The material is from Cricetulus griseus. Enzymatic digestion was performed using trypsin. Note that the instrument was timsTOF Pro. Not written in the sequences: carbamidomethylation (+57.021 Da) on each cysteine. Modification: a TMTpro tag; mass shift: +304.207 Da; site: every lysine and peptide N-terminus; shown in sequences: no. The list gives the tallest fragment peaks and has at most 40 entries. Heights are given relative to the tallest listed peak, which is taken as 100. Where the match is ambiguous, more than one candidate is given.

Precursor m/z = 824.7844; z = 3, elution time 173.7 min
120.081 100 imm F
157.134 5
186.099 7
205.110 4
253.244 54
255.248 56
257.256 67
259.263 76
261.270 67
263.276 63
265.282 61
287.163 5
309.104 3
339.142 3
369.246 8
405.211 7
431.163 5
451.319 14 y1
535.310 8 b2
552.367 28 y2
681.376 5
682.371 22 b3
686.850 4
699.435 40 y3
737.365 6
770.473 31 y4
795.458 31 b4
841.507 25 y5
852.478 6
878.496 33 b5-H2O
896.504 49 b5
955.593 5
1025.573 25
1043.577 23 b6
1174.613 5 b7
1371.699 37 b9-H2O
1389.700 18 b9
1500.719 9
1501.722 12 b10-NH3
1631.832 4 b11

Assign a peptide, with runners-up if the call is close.
TEFLTFMNTELAAFTK
P(correct): 99%
Also possible: nothing close